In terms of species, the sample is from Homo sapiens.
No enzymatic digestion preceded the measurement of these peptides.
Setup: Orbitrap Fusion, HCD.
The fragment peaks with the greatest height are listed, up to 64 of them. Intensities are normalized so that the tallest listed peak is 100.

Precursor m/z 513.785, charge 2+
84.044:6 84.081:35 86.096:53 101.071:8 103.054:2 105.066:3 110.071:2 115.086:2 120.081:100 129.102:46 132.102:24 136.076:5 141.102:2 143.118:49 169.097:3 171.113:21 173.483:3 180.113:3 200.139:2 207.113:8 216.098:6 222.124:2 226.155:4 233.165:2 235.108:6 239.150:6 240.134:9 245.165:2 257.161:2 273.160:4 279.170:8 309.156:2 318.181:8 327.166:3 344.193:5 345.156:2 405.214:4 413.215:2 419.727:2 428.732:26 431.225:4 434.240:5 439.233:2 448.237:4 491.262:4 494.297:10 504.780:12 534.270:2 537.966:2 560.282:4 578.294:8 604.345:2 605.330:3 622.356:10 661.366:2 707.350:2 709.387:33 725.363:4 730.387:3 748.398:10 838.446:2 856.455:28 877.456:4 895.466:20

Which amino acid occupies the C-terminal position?
L/I (leucine or isoleucine).

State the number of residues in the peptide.
Number of residues: 9.

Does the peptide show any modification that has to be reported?
No, nothing to report.

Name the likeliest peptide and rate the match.
GLFSQKSFL (confident, 99%)

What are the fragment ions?
F immonium = 120.081, L/I immonium = 86.096, a2 = 143.118, K-NH3 immonium = 84.081, y6 = 709.387, y7 = 856.455, y7++ = 428.732, y1 = 132.102, b2 = 171.113, b8 = 895.466, p-H2O++ = 504.780, y4 = 494.297, b7 = 748.398, y5 = 622.356, internal-FS-CO = 207.113, b3 = 318.181, Q immonium = 101.071, y2 = 279.170, internal-FS = 235.108, internal-SQ = 216.098, Q-NH3 immonium = 84.044, internal-SQK = 344.193, internal-SQKS = 431.225, b8++ = 448.237, internal-FSQK = 491.262, b8-H2O = 877.456, b4 = 405.214, b7-H2O = 730.387, y5-NH3 = 605.330, y7-H2O++ = 419.727, b8-H2O++ = 439.233, y5-H2O = 604.345, b6 = 661.366, internal-QK = 257.161, y7-H2O = 838.446

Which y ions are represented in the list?
y1, y2, y4, y5, y6 and y7.

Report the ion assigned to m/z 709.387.
The ion observed at m/z 709.387 is y6. It represents the last 6 residues (SQKSFL), charge 1+.